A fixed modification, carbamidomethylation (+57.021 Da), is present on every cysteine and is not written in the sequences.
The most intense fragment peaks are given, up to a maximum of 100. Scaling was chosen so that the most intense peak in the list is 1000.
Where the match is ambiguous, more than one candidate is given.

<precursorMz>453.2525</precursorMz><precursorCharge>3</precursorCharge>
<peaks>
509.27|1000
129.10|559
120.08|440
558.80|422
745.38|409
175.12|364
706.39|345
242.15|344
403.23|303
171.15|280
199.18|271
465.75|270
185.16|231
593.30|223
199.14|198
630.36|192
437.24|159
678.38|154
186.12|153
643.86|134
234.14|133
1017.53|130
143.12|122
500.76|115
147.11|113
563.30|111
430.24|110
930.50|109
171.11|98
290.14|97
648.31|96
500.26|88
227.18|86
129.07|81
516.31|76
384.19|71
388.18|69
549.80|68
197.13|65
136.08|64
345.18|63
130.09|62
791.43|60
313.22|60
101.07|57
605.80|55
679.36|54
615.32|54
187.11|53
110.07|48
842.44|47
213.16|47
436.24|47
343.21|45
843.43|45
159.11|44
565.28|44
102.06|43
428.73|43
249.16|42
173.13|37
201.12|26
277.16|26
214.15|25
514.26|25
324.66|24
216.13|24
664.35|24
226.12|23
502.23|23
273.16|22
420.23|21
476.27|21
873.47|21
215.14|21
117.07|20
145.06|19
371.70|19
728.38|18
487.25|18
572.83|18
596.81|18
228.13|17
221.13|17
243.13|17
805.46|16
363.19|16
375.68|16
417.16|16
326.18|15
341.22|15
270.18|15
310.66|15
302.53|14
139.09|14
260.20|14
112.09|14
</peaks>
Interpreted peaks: 175.12 y1 +R; 290.14 y2 +D; 403.23 y3 +I; 516.31 y4 +I; 630.36 y5 +N; 745.38 y6 +D; 437.24 y7++ +K; 930.50 y8 +G; 465.75 y8++; 1017.53 y9 +S; 509.27 y9++; 558.80 y10++ +V; 643.86 y12++ +GL; 129.07 b2 +AG; 242.15 b3 +L; 341.22 b4 +V; 842.44 b9; 428.73 y7-NH3++; 500.26 y9-H2O++; 500.76 y9-NH3++; 549.80 y10-H2O++; 101.07 a2; 214.15 a3; 313.22 a4; 117.07 SG-CO internal; 143.12 GL-CO internal; 145.06 SG internal; 159.11 VS-CO internal; 171.11 GL internal; 185.16 LV-CO internal; 186.12 GK internal; 187.11 VS internal; 199.18 II-CO internal; 213.16 LV internal; 227.18 II internal; 228.13 NI internal; 270.18 GLV internal; 273.16 SGK internal; 388.18 SGKD internal; 112.09 imm. R-NH3
Match: AGLVSGKDNIIDR, 99%
Molecular formula: C57H100N18O20
Precursor mass error: -0.3 ppm
Intensity explained: 58%
Cleavages seen: 12 of 12
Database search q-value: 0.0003
Observed mass: 1356.736 Da

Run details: The digest was prepared with trypsin. Note that the instrument was Q Exactive HF.